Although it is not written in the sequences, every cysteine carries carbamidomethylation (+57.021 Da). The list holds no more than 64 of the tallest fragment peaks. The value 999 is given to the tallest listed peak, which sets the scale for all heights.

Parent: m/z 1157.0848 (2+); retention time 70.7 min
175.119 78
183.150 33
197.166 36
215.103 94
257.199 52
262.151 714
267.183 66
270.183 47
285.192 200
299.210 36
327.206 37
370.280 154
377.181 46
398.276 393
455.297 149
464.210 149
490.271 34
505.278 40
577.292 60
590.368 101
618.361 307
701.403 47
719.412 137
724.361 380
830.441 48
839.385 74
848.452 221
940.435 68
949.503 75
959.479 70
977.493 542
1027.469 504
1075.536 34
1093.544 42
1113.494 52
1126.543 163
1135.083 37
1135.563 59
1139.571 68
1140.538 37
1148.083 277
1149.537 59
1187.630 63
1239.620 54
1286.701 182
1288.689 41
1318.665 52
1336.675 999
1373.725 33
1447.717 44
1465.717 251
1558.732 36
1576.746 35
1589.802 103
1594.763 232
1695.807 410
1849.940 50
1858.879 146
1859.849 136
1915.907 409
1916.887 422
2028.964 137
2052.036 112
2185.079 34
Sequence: KGVIGYTEEPLVSTDFISDSR
Conf.: 99%
PTMs: none | Monoisotopic mass: 2312.1536 Da | Error: +0.6 ppm | Backbone bonds with an ion: 19 of 20 | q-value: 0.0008 | Protein: Glyceraldehyde-3-phosphate dehydrogenase (GAP, D7FSU9) | Organism: Ectocarpus siliculosus | Measured neutral mass: 2312.155 Da
Assignments:
| m/z | ion |
|---|---|
| 175.119 | y1 |
| 257.199 | a3 |
| 262.151 | y2 |
| 267.183 | b3-H2O |
| 270.183 | internal GVI |
| 285.192 | b3 |
| 370.280 | a4 |
| 377.181 | y3 |
| 398.276 | b4 |
| 455.297 | b5 |
| 464.210 | y4 |
| 577.292 | y5 |
| 590.368 | a6 |
| 618.361 | b6 |
| 701.403 | b7-H2O |
| 719.412 | b7 |
| 724.361 | y6 |
| 830.441 | b8-H2O |
| 839.385 | y7 |
| 848.452 | b8 |
| 940.435 | y8 |
| 949.503 | a9 |
| 959.479 | b9-H2O |
| 977.493 | b9 |
| 1027.469 | y9 |
| 1126.543 | y10 |
| 1148.083 | prec-H2O++ |
| 1187.630 | b11 |
| 1239.620 | y11 |
| 1286.701 | b12 |
| 1318.665 | y12-H2O |
| 1336.675 | y12 |
| 1373.725 | b13 |
| 1447.717 | y13-H2O |
| 1465.717 | y13 |
| 1576.746 | y14-H2O |
| 1589.802 | b15 |
| 1594.763 | y14 |
| 1695.807 | y15 |
| 1849.940 | b17 |
| 1858.879 | y16 |
| 1915.907 | y17 |
| 2028.964 | y18 |
| 2052.036 | b19 |
| 2185.079 | y20 |

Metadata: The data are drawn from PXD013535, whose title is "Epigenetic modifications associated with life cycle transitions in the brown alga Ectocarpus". The material is from Ectocarpus siliculosus. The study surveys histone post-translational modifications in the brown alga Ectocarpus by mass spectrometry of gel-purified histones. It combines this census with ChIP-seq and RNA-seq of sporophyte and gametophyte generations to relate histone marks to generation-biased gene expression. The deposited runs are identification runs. Experimental condition: strain: Ec32; material: histones from isolated nuclei; extract: acid-extracted histones, SDS-PAGE gel band, protease digest. The peptides come from proteins digested with trypsin. Fragment spectra were generated by HCD and measured on Q Exactive HF-X.